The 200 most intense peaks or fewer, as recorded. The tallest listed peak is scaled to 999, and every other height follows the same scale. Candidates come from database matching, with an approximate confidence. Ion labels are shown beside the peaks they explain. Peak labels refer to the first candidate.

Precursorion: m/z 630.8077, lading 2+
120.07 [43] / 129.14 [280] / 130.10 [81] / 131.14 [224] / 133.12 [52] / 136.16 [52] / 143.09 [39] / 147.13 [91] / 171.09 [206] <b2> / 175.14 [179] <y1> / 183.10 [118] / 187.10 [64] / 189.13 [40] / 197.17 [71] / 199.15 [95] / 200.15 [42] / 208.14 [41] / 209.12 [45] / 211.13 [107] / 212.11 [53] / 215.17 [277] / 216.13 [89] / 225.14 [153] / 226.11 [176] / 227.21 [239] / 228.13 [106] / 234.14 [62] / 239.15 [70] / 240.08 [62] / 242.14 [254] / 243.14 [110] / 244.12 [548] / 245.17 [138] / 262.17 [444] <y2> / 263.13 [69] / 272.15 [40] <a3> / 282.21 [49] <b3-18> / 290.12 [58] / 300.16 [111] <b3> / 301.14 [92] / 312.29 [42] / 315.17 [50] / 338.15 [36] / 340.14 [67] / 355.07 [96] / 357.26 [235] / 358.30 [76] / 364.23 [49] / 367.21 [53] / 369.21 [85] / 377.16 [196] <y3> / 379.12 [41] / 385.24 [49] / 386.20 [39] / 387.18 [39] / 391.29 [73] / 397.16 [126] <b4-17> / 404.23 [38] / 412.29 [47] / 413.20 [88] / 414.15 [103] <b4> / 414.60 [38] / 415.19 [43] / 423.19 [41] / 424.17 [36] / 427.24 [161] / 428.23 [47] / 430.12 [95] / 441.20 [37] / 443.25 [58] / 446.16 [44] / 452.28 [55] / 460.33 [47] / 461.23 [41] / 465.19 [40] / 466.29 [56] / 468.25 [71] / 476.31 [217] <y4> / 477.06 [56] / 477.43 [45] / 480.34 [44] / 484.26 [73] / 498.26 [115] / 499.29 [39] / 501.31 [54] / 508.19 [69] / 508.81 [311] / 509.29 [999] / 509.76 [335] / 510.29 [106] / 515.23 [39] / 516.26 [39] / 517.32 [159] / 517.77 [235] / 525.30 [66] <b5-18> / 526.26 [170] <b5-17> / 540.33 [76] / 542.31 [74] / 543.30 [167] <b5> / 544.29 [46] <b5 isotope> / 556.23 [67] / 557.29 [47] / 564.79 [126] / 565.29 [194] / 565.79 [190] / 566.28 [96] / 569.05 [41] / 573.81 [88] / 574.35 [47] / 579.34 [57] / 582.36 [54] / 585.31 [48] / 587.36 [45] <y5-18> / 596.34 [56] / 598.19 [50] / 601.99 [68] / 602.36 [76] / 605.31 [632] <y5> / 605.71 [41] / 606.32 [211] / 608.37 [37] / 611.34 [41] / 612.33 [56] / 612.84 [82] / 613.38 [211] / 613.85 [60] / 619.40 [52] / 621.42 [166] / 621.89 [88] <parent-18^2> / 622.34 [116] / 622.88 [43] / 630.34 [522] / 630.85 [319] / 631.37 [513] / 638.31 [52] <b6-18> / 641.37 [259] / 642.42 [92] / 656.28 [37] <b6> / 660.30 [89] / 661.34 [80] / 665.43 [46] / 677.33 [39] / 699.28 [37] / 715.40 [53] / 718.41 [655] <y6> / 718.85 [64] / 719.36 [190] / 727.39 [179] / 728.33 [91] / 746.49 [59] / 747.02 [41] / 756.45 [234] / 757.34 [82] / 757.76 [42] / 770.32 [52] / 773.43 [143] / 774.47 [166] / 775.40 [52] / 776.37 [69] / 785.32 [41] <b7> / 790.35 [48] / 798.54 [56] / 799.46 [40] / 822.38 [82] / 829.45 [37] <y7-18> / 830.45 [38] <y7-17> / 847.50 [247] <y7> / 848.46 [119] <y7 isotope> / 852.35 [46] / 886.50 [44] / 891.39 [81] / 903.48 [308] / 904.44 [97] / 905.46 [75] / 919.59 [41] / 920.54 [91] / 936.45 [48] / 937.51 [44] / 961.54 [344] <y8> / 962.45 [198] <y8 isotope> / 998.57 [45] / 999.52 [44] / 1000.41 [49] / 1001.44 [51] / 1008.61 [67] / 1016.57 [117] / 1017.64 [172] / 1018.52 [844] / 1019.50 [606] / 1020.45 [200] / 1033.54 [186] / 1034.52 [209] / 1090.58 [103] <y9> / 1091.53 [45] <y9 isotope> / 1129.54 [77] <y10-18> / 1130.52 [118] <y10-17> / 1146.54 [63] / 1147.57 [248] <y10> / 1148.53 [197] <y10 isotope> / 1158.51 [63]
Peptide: LGENEIEVDSR (99%)
PTMs: none
Chemical formula: C51H85N15O22
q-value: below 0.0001
Protein's organism: Nitrosopumilus maritimus
Measured neutral mass: 1259.601 Da

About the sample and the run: Sample organism: Nitrosopumilus maritimus SCM1. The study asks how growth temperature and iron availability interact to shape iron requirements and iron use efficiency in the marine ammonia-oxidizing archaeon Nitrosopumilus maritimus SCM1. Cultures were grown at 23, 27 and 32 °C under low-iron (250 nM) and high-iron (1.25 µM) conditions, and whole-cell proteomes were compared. Experimental condition: strain: SCM1; material: whole cells; medium: trace metal clean medium with 1 mM ammonia. Cleaved with trypsin. Instrument | Orbitrap Fusion. Fragment m/z values are accurate only to about 0.5.